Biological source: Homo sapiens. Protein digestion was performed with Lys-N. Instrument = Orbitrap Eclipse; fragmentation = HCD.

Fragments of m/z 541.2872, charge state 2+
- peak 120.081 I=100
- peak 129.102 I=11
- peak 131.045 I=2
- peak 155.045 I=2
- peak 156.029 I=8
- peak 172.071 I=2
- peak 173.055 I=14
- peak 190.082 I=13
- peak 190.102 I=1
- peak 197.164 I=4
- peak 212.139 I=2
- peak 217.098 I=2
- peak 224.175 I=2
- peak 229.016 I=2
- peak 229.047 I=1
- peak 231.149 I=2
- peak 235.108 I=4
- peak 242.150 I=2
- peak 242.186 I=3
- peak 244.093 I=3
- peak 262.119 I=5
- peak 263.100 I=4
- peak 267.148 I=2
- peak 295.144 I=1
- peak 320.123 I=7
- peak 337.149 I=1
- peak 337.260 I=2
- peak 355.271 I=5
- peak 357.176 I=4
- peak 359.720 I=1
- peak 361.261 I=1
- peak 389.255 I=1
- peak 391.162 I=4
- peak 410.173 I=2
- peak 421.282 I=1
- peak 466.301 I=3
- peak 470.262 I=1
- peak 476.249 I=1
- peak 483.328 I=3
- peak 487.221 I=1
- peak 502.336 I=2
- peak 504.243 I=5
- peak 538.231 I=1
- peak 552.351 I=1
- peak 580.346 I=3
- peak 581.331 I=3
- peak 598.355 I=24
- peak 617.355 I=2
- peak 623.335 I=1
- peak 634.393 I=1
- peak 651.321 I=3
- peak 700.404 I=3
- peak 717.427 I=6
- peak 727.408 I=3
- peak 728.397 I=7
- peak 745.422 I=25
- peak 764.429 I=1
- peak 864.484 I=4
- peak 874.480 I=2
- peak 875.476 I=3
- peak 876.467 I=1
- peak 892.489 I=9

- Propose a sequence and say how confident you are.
    KLLQDFFNG 99%

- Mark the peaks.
  imm F (120.08), y2-H2O (172.07), y2-NH3 (173.06), y2 (190.08), b2-H2O (224.18), internal DF-CO (235.11), internal LQ (242.15), b2 (242.19), internal QD (244.09), internal FN (262.12), internal DF (263.10), internal FF-CO (267.15), internal FF (295.14), y3-NH3 (320.12), y3 (337.15), b3-H2O (337.26), b3 (355.27), internal LQD (357.18), internal QDF (391.16), internal DFF (410.17), b4-NH3 (466.30), internal LLQD (470.26), b4 (483.33), internal LQDF (504.24), internal QDFF (538.23), b5-H2O (580.35), b5-NH3 (581.33), b5 (598.36), a6 (717.43), b6-H2O (727.41), b6-NH3 (728.40), b6 (745.42), b7-H2O (874.48), b7 (892.49)